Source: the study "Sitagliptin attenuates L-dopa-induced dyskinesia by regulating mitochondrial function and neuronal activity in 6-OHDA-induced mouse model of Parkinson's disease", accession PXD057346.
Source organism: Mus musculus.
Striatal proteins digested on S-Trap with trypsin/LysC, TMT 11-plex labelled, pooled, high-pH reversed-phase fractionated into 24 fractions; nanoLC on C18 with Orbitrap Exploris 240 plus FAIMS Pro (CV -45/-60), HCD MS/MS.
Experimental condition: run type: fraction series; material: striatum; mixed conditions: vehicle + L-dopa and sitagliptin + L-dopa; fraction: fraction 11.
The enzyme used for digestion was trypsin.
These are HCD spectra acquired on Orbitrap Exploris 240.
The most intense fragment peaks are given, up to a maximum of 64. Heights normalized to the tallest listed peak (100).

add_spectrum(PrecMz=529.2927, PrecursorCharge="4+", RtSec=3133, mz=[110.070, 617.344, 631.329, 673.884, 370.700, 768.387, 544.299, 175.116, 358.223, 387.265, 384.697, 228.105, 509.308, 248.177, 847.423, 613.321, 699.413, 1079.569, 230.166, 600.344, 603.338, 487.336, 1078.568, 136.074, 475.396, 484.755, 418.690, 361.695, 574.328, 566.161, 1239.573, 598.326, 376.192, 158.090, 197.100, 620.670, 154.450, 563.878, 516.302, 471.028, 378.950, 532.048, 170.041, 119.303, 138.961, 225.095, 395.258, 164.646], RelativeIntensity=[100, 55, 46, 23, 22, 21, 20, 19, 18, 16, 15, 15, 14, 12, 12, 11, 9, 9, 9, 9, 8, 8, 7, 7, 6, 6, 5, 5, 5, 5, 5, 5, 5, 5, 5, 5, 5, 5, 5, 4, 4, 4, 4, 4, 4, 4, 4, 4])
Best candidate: (+229.16)-QWSHISESAK(+229.16)DLVR (confidence 99%)
PTMs: a TMT 6/10/11-plex tag on the N-terminus and a TMT 6/10/11-plex tag on K10; Monoisotopic mass: 2113.1686 Da; Mass error: -12.7 ppm; Matched intensity: 67%; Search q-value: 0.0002; Order not shown by the fragments: S8-D11, L12-V13
Peak annotations: {"Imm-H": 110.07, "y1-NH3+": 158.09, "y1+": 175.12, "internal SH-CO": 197.10, "internal SH": 225.10, "whole tag": 230.17, "b1+": 358.22, "b4++": 384.70, "y3+": 387.27, "b6++": 484.76, "y7++": 509.31, "a2+": 516.30, "b2+": 544.30, "a3+": 603.34, "b3-H2O+": 613.32, "y9++": 617.34, "b3+": 631.33, "y10++": 673.88, "b4+": 768.39}